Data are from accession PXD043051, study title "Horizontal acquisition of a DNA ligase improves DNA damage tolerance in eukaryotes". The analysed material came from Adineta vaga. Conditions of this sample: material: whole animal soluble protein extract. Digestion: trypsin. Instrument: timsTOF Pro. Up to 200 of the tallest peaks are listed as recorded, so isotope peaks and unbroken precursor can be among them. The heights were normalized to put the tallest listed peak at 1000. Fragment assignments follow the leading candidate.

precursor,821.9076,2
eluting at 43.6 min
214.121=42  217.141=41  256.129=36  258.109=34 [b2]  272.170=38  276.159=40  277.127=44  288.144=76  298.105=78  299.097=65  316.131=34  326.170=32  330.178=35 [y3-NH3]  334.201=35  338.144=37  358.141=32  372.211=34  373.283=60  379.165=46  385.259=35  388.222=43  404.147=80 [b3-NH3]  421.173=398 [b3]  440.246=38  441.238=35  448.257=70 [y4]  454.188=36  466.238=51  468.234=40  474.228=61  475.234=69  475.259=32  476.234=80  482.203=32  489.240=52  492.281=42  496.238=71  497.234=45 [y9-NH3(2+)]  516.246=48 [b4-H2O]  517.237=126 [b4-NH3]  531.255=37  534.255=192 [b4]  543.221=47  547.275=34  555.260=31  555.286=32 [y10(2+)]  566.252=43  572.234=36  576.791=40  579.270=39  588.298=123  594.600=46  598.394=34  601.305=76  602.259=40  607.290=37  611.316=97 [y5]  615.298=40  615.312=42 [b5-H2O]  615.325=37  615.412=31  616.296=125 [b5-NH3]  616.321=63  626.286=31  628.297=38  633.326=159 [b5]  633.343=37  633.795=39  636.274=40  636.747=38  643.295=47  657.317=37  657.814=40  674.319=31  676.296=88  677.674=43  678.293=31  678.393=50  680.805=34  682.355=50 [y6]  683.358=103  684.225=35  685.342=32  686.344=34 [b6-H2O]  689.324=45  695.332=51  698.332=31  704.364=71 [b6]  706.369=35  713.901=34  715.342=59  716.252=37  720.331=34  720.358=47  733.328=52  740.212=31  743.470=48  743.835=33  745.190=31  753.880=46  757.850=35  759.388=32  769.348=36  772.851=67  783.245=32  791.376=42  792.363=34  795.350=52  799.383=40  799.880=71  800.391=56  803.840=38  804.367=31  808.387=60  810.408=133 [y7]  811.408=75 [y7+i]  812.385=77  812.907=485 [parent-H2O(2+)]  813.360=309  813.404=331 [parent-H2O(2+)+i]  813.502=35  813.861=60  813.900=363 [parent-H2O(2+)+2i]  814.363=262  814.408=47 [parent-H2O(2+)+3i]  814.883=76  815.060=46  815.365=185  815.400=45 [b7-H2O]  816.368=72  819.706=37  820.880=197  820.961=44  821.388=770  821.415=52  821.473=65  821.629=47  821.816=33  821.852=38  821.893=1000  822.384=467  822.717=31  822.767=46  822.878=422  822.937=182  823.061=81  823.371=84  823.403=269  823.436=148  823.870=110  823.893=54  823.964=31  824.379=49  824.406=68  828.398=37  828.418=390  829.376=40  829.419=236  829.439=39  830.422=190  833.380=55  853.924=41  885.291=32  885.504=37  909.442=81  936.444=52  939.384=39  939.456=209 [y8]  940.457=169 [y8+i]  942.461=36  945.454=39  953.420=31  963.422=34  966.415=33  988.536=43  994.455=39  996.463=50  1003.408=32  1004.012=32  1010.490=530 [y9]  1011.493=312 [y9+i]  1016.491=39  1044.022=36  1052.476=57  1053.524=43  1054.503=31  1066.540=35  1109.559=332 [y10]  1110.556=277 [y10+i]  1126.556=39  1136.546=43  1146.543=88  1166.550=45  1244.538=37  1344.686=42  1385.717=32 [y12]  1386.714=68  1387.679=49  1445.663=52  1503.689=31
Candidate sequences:
- QEYIVAEQAYTATR - confident, 99%
Chemical formula: C72H111N19O25 | Bond coverage: 9 of 13 | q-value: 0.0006 | Measured neutral mass: 1641.801 Da